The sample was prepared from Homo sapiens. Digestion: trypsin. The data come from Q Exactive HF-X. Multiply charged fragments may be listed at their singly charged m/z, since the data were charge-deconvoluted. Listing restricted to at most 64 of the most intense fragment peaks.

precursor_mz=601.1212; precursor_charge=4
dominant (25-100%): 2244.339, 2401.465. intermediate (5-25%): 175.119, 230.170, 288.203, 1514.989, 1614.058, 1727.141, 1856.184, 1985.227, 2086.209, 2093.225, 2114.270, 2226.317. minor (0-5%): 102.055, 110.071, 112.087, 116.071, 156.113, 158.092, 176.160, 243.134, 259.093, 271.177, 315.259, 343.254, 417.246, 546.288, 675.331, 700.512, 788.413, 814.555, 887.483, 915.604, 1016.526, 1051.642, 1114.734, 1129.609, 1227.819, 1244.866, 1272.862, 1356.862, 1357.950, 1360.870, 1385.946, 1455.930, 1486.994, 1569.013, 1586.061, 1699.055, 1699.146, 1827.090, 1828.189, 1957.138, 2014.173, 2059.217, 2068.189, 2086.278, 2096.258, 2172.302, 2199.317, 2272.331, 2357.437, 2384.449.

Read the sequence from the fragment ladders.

Precursor m/z 601.1212 at 4+ works out to 2400.456 Da neutral mass.

From a start of water plus a proton (19.018), the y ions read from the C-terminal end:
y1 175.119: +156.101 = R
y2 288.203: +113.084 = L/I
y3 417.246: +129.043 = E
y4 546.288: +129.042 = E
y5 675.331: +129.043 = E
y6 788.413: +113.082 = L/I
y7 887.483: +99.070 = V
y8 1016.526: +129.043 = E
y9 1129.609: +113.083 = L/I
y 2059.217: +929.608 = a gap (residues unknown)
Last y -> MH+ (whole peptide): 342.25 = L/I with the terminal +229.16

b series (read from the N-terminus; start 1.007, a proton):
b1 343.254: +342.247 = L/I with the terminal +229.16
b2 700.512: +357.258 = K(+229.16)
b3 814.555: +114.043 = N
b4 915.604: +101.049 = T
b5 1272.862: +357.258 = K(+229.16)
b6 1385.946: +113.084 = L/I
b7 1514.989: +129.043 = E
b8 1614.058: +99.069 = V
b9 1727.141: +113.083 = L/I
b10 1856.184: +129.043 = E
b11 1985.227: +129.043 = E
b12 2114.270: +129.043 = E
Spacing between the final b ion and MH+ minus water: 269.18 = a mass that would fit L/I + R

Match: [TMT6plex]-LK[TMT6plex]NTK[TMT6plex]IEVLEEELR, calculated mass 2400.456 Da. The ladders do not distinguish L from I.

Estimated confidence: secure
Peak assignments: 2401.47 [precursor], 288.20 [y2], 1514.99 [b7], 1856.18 [b10], 1985.23 [b11], 175.12 [y1], 1614.06 [b8], 230.17 [tag ion], 1727.14 [b9], 2114.27 [b12], 1486.99 [a7], 1272.86 [b5], 102.06 [immonium E], 546.29 [y4], 788.41 [y6], 887.48 [y7], 1016.53 [y8], 158.09 [y1-NH3], 1385.95 [b6], 417.25 [y3], 271.18 [y2-NH3], 1586.06 [a8], 675.33 [y5], 1357.95 [a6], 2059.22 [y13], 1129.61 [y9], 343.25 [b1], 1828.19 [a10], 814.56 [b3], 1244.87 [a5], 2086.28 [a12], 700.51 [b2], 315.26 [a1], 112.09 [immonium R-NH3], 915.60 [b4], 1699.15 [a9], 2096.26 [b12-H2O]